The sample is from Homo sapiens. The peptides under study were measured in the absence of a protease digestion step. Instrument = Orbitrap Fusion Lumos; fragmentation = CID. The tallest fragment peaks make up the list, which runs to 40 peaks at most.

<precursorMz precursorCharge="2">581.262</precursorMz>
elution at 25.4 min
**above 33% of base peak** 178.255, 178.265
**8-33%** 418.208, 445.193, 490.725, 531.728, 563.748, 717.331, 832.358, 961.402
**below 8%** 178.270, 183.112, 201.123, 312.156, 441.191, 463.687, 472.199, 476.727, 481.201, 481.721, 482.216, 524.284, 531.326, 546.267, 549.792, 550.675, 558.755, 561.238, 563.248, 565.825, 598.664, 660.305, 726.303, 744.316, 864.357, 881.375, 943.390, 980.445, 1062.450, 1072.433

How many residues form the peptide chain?
It contains 10 residues.

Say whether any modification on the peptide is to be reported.
No, none.

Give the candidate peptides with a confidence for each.
1. VTEDGNQHVY, 0.99

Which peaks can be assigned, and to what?
mz,ion
183.112,b2-18
201.123,b2
312.156,b3-18
418.208,y3
441.191,b8(2+)
445.193,b4
472.199,y8-18(2+)
481.201,y8(2+)
481.721,b9-18(2+)
482.216,b9-17(2+)
490.725,b9(2+)
531.728,y9(2+)
546.267,y4
660.305,y5
717.331,y6
726.303,b7-18
744.316,b7
832.358,y7
881.375,b8
943.390,y8-18
961.402,y8
980.445,b9
1062.450,y9

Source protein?
Pyridine nucleotide-disulfide oxidoreductase domain-containing protein 1 (PYROXD1, Q8WU10), residues 98 to 107.